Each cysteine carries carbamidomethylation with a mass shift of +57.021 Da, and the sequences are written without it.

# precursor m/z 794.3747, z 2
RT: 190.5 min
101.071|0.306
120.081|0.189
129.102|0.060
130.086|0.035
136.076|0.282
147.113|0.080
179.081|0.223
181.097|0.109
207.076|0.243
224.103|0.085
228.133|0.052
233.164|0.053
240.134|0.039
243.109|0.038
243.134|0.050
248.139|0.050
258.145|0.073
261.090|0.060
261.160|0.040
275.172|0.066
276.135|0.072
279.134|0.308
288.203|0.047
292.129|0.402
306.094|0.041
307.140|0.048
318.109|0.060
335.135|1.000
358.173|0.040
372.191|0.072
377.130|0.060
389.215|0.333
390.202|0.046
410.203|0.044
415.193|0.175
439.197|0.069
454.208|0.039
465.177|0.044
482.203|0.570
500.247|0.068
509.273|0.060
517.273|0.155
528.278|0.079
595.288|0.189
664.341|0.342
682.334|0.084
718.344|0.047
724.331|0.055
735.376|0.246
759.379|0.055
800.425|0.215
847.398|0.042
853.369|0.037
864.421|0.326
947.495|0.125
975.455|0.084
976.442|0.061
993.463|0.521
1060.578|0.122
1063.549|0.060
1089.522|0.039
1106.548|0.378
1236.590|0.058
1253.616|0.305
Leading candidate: [Carbamyl]-YQFIEEAFQNQK (confidence 0.50) or [Carbamyl]-YQFLEEAFQNQK (confidence 0.50)
Neutral mass: 1586.735 Da
Assignments, assuming the first: 101.071 is imm Q | 120.081 is imm F | 129.102 is y(1)-H2O | 130.086 is y(1)-NH3 | 136.076 is imm Y | 147.113 is y(1) | 179.081 is a(1) | 207.076 is b(1) | 233.164 is internal-FI-CO | 243.109 is internal-QN | 243.134 is internal-IE | 248.139 is internal-QF-CO | 258.145 is y(2)-NH3 | 261.160 is internal-FI | 275.172 is y(2) | 276.135 is internal-QF | 307.140 is a(2) | 318.109 is b(2)-NH3 | 335.135 is b(2) | 372.191 is y(3)-NH3 | 389.215 is y(3) | 390.202 is internal-FIE | 454.208 is a(3) | 465.177 is b(3)-NH3 | 482.203 is b(3) | 500.247 is y(4)-NH3 | 517.273 is y(4) | 595.288 is b(4) | 664.341 is y(5) | 682.334 is y(11)-H2O++ | 724.331 is b(5) | 735.376 is y(6) | 847.398 is y(7)-NH3 | 853.369 is b(6) | 864.421 is y(7) | 975.455 is y(8)-H2O | 976.442 is y(8)-NH3 | 993.463 is y(8) | 1089.522 is y(9)-NH3 | 1106.548 is y(9) | 1236.590 is y(10)-NH3 | 1253.616 is y(10)

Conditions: Sample: Homo sapiens. SILAC-labelled rho0 and 143B.TK- cells mixed; proteome analysed unfractionated or pH-fractionated; peptides fractionated and TiO2-enriched for phosphopeptides; ubiquitin remnant enrichment; shotgun LC-MS/MS on Q Exactive. Conditions of this sample: material: cells; strain: 143B.TK- and its rho0 derivative (mixed); method: SILAC labelling, Q Exactive; silac mix: rho0 cells versus parental 143B.TK- cells. The protease used was trypsin. How were the ions fragmented? By HCD.